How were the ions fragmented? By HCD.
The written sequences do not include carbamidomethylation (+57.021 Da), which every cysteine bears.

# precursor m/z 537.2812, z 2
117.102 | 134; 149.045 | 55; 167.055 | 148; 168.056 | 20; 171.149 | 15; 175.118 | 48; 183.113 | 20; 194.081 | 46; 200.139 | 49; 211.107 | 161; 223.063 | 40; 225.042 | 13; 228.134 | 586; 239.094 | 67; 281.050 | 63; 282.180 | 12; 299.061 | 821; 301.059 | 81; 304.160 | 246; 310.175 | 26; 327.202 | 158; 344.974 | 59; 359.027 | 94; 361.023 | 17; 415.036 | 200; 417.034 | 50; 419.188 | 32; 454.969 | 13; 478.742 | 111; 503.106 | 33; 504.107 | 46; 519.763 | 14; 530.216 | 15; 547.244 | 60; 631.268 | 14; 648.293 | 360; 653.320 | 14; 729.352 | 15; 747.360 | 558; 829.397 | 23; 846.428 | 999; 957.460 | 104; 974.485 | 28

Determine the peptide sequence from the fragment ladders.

The precursor ion at m/z 537.2812 carries charge 2+, so its neutral mass is 1072.548 Da.

y ions read from the C-terminal end; the starting point is water plus a proton (19.018):
y1 175.118: +156.100 = R
y2 304.160: +129.042 = E
y3 419.188: +115.028 = D
y4 547.244: +128.056 = Q
y5 648.293: +101.049 = T
y6 747.360: +99.067 = V
y7 846.428: +99.068 = V
y8 974.485: +128.057 = Q
Mass difference, last y ion to MH+: 99.07 = V

The b ladder begins at 1.007 (a proton) and is read from the N-terminus:
b2 228.134: +227.127 = a gap that may be A + R, or L/I + N, or Q + V (this step gives no order)
b3 327.202: +99.068 = V

Record: peptide VQVVTQDER, matched; mass 1072.551 Da, calculated.

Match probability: 0.99
What each peak is: 175.118 (y1), 200.139 (a2), 211.107 (b2-NH3), 228.134 (b2), 304.160 (y2), 310.175 (b3-NH3), 327.202 (b3), 419.188 (y3), 478.742 (y8-H2O++), 530.216 (y4-NH3), 547.244 (y4), 631.268 (y5-NH3), 648.293 (y5), 729.352 (y6-H2O), 747.360 (y6), 829.397 (y7-NH3), 846.428 (y7), 957.460 (y8-NH3), 974.485 (y8)